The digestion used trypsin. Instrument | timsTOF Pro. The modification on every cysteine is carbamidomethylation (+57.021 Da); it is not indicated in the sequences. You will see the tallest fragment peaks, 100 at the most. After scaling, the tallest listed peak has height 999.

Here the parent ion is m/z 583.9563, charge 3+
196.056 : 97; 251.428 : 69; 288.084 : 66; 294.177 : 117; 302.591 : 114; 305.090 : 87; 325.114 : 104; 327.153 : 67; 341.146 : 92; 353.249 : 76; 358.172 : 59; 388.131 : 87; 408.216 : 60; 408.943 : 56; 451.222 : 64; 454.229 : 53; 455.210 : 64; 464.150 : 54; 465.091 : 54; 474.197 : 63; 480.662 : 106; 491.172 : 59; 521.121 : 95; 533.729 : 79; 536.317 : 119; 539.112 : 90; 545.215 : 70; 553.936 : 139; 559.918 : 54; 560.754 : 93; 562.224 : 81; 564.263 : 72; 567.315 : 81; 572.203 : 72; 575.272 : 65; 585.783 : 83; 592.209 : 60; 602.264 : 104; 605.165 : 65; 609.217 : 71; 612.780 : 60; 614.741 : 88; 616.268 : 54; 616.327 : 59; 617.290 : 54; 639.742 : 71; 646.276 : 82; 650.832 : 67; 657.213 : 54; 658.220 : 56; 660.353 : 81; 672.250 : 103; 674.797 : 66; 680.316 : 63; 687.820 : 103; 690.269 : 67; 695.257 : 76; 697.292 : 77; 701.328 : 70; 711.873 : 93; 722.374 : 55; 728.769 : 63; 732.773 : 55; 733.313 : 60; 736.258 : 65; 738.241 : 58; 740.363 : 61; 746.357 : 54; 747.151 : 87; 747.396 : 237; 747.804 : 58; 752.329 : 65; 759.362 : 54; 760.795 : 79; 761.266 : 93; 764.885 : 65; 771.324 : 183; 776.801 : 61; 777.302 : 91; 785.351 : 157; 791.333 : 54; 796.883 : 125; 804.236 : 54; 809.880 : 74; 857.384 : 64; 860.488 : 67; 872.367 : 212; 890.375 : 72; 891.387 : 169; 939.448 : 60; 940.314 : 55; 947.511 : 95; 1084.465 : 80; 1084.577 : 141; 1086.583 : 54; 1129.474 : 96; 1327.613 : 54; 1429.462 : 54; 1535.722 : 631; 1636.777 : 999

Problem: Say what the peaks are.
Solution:
294.177	y2 +FK
747.396	y6
860.488	y7 +L
947.511	y8 +S
1084.577	y9 +H
616.327	y10²⁺ +F
1535.722	y13 +GSC
1636.777	y14 +T
890.375	b8
687.820	y11-NH3²⁺
759.362	y13-H2O²⁺
809.880	y14-H2O²⁺
785.351	b7-H2O
872.367	b8-H2O
305.090	internal GSC
341.146	internal PDQ
454.229	internal LPDQ

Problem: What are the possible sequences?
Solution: LTGSCFHSLPDQIFK [99%]

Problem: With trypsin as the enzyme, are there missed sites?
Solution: The peptide contains none.